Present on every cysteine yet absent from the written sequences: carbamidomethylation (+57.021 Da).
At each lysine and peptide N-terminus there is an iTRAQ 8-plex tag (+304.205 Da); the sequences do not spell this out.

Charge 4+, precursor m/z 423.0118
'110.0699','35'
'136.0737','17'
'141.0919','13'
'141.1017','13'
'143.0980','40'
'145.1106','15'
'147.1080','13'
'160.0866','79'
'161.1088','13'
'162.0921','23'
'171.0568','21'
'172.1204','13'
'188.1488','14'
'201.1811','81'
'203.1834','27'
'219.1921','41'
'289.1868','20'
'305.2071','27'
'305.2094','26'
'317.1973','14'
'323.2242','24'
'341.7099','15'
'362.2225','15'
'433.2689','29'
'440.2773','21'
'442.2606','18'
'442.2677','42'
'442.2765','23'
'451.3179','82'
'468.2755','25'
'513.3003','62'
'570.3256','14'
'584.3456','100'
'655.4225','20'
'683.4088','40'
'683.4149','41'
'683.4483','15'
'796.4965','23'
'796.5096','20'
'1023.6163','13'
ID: HAAVLVETIK
Assignment confidence: 90%
Mass error: -15.7 ppm; Share of listed intensity explained: 31%; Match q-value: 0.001; Observed mass: 1688.018 Da; Stretches of unproven order: V6-I9
Assignments: 451.32 [y1]; 442.27 [b1]; 584.35 [b3]; 683.41 [b4]; 796.50 [b5]; 655.42 [a4]; 110.07 [Imm-H]; 305.21 [whole tag]

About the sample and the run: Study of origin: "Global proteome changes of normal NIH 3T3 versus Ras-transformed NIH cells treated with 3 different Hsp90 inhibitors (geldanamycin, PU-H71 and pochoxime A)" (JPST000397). Species: Mus musculus. Recorded for this sample: material: cultured fibroblast cells; time: 24 h treatment; medium: DMEM with 10% fetal bovine serum; mixed in run: normal NIH-3T3 and Ras-transformed NIH-3T3 cells treated with vehicle (DMSO), geldanamycin, PU-H71 or pochoxime A. Proteolysis was carried out with trypsin. The experiment used TripleTOF 5600 as its mass spectrometer.